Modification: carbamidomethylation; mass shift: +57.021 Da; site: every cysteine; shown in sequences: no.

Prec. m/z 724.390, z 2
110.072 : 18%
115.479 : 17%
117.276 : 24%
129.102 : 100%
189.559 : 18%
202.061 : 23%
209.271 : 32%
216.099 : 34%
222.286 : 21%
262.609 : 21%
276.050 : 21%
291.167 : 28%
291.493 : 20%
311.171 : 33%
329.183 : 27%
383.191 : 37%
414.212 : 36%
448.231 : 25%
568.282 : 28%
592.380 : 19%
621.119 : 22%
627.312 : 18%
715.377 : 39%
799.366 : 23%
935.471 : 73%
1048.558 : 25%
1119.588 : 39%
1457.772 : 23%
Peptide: QSLAIESDGKKGSK 0.90
Modifications: none | Source protein: Phosphatidylcholine transfer protein (PCTP, Q9UKL6) | Position in protein: 157-170 | Neutral mass: 1446.765 Da | Order taken from the database: Q1-S2, E6-K11, G12-K14
Matched peaks: 129.10 is y1-H2O+, 216.10 is b2+, 291.17 is y3+, 311.17 is b3-H2O+, 329.18 is b3+, 383.19 is b4-NH3+, 715.38 is precursor-H2O++, 935.47 is y9+, 1048.56 is y10+, 1119.59 is y11+

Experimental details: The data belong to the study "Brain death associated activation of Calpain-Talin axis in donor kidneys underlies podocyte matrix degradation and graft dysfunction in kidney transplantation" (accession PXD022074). The sample comes from Homo sapiens. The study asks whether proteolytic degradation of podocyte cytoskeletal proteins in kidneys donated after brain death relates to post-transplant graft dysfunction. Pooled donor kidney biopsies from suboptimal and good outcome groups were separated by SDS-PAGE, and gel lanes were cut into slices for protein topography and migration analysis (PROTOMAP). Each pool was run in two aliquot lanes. The sample: run type: fraction series; material: kidney cortex biopsy, pooled; fraction: gel slice 19. Digestion protease: trypsin. Spectra were acquired on Q Exactive HF.